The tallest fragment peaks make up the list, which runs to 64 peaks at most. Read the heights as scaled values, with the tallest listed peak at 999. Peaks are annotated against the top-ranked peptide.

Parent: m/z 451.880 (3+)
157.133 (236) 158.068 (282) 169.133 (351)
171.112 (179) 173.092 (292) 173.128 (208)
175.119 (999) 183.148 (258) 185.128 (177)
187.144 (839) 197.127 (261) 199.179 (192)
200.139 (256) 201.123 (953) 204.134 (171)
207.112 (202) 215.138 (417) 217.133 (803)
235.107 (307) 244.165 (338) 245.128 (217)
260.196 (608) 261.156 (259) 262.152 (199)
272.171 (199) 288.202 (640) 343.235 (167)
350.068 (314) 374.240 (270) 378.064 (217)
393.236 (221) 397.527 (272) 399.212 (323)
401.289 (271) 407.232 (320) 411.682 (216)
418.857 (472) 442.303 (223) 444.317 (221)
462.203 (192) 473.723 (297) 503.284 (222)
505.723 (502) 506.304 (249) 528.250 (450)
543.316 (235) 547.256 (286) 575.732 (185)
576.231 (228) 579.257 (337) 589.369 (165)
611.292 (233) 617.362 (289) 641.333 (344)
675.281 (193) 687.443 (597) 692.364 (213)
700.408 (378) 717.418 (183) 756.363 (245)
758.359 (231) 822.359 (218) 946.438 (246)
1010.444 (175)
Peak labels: 175.119 = y1 +R, 262.152 = y2 +S, 399.212 = y3 +H, 528.250 = y4 +E, 675.281 = y5 +M(+15.99), 822.359 = y6 +F, 411.682 = y6^2, 462.203 = y7^2 +T, 1010.444 = y8 +S, 505.723 = y8^2, 579.257 = y9^2 +F, 418.857 = y10^3 +P, 197.127 = b2 +VP, 245.128 = y2-NH3, 611.292 = y5-CH4SO, 758.359 = y6-CH4SO, 946.438 = y8-CH4SO, 473.723 = y8-CH4SO^2, 547.256 = y9-CH4SO^2, 169.133 = a2
Peptide: VPFSTFM(+15.99)EHSR
Est. probability: 0.99
Not ruled out: none in contention
Chemical formula: C60H88N16O18S; Calculated mass: 1352.6183 Da; Explained intensity: 32%
Likely co-fragmented peptide: SNLKPVTLELGGK [z=3] - 204.134 = y2, 261.156 = y3, 374.240 = y4, 503.284 = y5, 717.418 = y7

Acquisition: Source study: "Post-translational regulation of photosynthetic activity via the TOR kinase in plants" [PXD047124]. The analysed material came from Nicotiana benthamiana. Experimental condition: material: leaf; treatment: biotin labelling; time: 2 h; extract: streptavidin enrichment of biotinylated proteins. Peptides were produced with trypsin as the protease. Instrument = Q Exactive; fragmentation = HCD.